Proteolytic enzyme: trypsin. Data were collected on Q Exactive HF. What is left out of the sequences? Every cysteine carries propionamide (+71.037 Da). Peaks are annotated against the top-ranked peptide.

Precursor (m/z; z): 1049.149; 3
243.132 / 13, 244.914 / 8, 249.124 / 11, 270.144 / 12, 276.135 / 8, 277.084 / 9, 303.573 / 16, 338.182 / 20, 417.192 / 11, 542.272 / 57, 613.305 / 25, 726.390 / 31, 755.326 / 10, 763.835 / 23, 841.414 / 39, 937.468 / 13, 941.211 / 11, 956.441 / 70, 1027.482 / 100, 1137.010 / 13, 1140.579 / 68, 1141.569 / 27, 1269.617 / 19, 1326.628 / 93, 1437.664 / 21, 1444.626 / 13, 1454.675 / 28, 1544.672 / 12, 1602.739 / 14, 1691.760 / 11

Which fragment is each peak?
y(2) (338.182), y(3)^2 (243.132), y(4) (542.272), y(5) (613.305), y(6) (726.390), y(7) (841.414), y(8) (956.441), y(9) (1027.482), y(10) (1140.579), y(11) (1269.617), y(12) (1326.628), y(13) (1454.675), b(4) (417.192), b(9) (937.468), b(14) (1544.672), b(15) (1691.760), y(13)-NH3 (1437.664), b(3)-H2O (270.144), b(14)-H2O^2 (763.835), int(TF) (249.124), int(FQ) (276.135), int(EM[Oxidation]) (277.084)

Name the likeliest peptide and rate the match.
SSLEAGKTYEM[Oxidation]ETTFQGELADDLAGFYR
Assignment confidence: very high
Runners-up: none

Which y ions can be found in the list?
y2, y3, y4, y5, y6, y7, y8, y9, y10, y11, y12 and y13.

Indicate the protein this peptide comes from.
Aminopeptidase N (ANPEP, P79098), residues 165 to 192.

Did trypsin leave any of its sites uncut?
The chain stayed uncut after K7, which makes 1.

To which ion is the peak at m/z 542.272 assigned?
mz=542.272; ion=y(4); description=the last 4 residues (GFYR), charge 1+